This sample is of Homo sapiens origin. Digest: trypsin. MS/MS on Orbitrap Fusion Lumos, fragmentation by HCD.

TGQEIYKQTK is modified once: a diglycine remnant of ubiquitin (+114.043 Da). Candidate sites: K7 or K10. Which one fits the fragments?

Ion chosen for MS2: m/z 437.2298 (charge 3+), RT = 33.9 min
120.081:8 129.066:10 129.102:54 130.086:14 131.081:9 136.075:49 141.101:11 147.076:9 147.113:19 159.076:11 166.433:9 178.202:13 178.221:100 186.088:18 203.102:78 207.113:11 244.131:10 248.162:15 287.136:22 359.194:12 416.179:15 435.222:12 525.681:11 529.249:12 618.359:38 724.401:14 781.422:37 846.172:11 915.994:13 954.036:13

When tested against y1 at 147.113 and y2 at 248.162, the placement at K7 holds and the placement at K10 does not. The modification is assigned to K7: TGQEIYK(+114.04)QTK.

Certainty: very strong, 99%
Matched peaks: 129.102 -> y1-H2O, 136.075 -> Y immonium, 618.359 -> y4, 781.422 -> y5, 287.136 -> b3, 147.113 -> y1, 416.179 -> b4, 248.162 -> y2, 130.086 -> y1-NH3, 359.194 -> y3-NH3, 159.076 -> b2, 131.081 -> a2